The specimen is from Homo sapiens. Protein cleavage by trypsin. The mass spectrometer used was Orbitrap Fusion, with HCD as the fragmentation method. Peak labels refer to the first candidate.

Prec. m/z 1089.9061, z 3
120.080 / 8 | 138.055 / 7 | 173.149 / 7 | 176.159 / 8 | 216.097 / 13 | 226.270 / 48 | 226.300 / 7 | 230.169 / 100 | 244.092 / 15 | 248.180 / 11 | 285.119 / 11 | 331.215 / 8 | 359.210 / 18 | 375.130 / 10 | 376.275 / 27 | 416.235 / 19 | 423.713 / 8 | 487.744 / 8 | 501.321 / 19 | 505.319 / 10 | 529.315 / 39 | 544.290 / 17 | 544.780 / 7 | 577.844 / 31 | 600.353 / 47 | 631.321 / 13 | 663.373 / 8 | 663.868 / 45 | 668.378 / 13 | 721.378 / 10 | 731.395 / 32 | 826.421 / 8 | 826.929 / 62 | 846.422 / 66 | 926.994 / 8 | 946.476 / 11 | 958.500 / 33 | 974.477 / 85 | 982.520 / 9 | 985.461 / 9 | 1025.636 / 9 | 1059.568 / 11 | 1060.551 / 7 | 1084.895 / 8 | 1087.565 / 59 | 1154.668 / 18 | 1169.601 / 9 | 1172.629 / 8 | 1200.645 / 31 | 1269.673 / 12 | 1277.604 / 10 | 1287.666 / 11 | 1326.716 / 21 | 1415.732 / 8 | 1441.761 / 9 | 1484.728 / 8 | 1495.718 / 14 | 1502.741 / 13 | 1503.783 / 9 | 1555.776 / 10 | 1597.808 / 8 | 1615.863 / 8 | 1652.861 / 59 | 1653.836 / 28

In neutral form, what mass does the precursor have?
Neutral mass: 3266.696 Da; formula: (m/z − 1.00728) × 3.

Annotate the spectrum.
y1: 376.275
y2: 505.319
y3: 668.378
y4: 1025.636
y5: 1154.668
y5^2: 577.844
y7: 1326.716
y7^2: 663.868
y8: 1441.761
y8^2: 721.378
y9: 1555.776
y10: 1652.861
y10^2: 826.929
y12^2: 926.994
b1: 359.210
b2: 416.235
b3: 529.315
b4: 600.353
b5: 731.395
b6: 846.422
b7: 974.477
b8: 1087.565
b9: 1200.645
b10: 1287.666
b11: 1415.732
b13: 1615.863
b10-H2O: 1269.673
a1: 331.215
a3: 501.321
a8: 1059.568
internal-SQ: 216.097
internal-DQ: 244.092
internal-MDQ: 375.130
whole tag: 230.169

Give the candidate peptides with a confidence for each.
1. (+229.16)-EGIAMDQLLSQSLPNDGDEK(+229.16)YEK(+229.16) (prob. 99%)

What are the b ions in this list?
b1, b2, b3, b4, b5, b6, b7, b8, b9, b10, b11 and b13.